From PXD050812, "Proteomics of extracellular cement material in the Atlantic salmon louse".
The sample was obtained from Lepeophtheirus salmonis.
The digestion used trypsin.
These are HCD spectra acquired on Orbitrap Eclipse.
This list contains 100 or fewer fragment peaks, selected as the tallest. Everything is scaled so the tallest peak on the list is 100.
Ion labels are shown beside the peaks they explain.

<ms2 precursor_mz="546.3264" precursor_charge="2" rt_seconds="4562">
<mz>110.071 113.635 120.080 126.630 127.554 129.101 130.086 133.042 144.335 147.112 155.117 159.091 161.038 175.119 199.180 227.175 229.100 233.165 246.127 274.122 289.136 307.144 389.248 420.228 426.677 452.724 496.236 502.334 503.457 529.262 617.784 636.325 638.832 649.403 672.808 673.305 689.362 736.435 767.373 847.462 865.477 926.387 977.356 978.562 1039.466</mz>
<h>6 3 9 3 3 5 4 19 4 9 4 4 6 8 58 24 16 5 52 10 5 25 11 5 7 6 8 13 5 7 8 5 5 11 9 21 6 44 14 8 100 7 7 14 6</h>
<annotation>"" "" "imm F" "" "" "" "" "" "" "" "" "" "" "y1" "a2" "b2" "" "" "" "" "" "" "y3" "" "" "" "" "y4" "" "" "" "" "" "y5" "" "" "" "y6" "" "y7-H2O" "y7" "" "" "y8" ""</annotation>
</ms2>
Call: LLESFLTIR, 0.99
PTMs: none; Molecular formula: C51H86N12O14; Precursor mass error: -0.4 ppm; Intensity explained: 49%; Precursor neutral mass: 1090.638 Da; Residues whose order the peaks leave open: T7-I8